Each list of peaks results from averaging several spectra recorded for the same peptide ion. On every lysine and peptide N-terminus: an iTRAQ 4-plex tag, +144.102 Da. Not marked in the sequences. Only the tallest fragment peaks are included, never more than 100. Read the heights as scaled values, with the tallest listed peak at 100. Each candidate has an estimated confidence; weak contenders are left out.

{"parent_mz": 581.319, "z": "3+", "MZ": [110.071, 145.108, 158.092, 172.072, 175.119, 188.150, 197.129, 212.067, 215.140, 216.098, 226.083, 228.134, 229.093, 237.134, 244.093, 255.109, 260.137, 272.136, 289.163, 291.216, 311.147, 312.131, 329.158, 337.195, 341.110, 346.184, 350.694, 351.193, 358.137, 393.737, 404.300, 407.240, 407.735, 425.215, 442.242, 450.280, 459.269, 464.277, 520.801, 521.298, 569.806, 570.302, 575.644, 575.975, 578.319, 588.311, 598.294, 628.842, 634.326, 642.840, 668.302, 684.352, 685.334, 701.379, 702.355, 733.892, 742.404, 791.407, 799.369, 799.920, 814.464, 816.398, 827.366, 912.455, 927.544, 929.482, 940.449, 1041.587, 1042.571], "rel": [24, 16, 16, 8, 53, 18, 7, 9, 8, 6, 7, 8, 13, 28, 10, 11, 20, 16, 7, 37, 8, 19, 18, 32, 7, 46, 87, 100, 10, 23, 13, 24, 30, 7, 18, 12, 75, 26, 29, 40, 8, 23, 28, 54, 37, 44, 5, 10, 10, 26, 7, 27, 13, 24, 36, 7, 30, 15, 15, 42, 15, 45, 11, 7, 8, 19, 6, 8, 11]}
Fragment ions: y(1)+ (175.12), y(2)+ (289.16), y(3)+ (346.18), y(4)+ (459.27), y(5)+ (588.31), y(6)+ (702.36), y(7)+ (816.40), y(8)+ (929.48), y(9)+ (1042.57), y(13)++ (742.40), b(5)++ (350.69), b(6)++ (407.24), b(8)++ (520.80), y(1)-NH3+ (158.09), y(2)-NH3+ (272.14), y(3)-NH3+ (329.16), y(4)-NH3+ (442.24), y(5)-H2O+ (570.30), y(6)-NH3+ (685.33), y(7)-NH3+ (799.37), y(8)-NH3+ (912.46), y(13)-NH3++ (733.89), prec-NH3+++ (575.64), internal GN (172.07), internal NE-CO (216.10), internal NE-H2O (226.08), internal LN (228.13), internal NN (229.09), internal NE (244.09), internal NNE (358.14), tag ion (145.11), prec-NH3+++ isotope (575.98)
Best hit: NGRVEILNNELGNR (prob. 99%)
Modifications: only the fixed ones

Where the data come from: The material is from Plasmodium falciparum. The spectra were recorded with HCD fragmentation.